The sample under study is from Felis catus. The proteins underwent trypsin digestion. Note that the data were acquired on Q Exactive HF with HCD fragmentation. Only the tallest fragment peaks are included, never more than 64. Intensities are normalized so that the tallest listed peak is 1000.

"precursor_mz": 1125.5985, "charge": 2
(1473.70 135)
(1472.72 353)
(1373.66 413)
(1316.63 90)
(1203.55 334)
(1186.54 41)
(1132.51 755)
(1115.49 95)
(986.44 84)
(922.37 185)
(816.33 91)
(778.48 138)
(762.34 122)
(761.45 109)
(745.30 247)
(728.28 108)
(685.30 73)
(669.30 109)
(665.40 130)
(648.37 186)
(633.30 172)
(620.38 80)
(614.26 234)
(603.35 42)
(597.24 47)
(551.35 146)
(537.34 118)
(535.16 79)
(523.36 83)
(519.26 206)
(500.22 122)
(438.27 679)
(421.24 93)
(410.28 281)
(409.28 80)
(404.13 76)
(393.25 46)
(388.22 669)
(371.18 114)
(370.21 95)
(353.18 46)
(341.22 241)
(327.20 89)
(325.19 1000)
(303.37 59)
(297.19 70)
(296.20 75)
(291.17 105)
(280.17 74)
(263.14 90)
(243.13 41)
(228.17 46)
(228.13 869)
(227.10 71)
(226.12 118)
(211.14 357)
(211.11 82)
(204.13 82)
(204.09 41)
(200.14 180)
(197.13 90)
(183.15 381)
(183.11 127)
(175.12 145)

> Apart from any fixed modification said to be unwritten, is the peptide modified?
Yes. To report: carbamidomethylation on C14.

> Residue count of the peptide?
Residues: 21.

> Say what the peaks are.
183.15 -> int LP-CO, 200.14 -> a2, 204.13 -> y2, 211.11 -> b2-NH3, 211.14 -> int LP, 228.13 -> b2, 291.17 -> y3, 325.19 -> int NLP, 327.20 -> int NIV, 341.22 -> b3, 370.21 -> y4-H2O, 371.18 -> int PLC[+57.0215], 388.22 -> y4, 404.13 -> int C[+57.0215]EN, 421.24 -> b4-NH3, 438.27 -> b4, 500.22 -> int PLC[+57.0215]E, 519.26 -> y5, 523.36 -> a5, 535.16 -> int C[+57.0215]ENM, 537.34 -> int PINIV, 551.35 -> b5, 614.26 -> int PLC[+57.0215]EN, 633.30 -> y6, 648.37 -> b6-NH3, 665.40 -> b6, 745.30 -> int PLC[+57.0215]ENM, 761.45 -> b7-NH3, 762.34 -> y7, 778.48 -> b7, 1115.49 -> y10-NH3, 1132.51 -> y10, 1203.55 -> y11, 1316.63 -> y12, 1373.66 -> y13, 1472.72 -> y14

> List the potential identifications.
LNLPINIVGLAPLC[+57.0215]ENMPSGK [very strong]

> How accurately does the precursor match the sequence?
The calculated m/z is 1125.6029, so the error is -3.9 ppm.

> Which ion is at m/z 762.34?
At m/z 762.34 the ion is y7, which denotes the last 7 residues (ENMPSGK), charge 1+.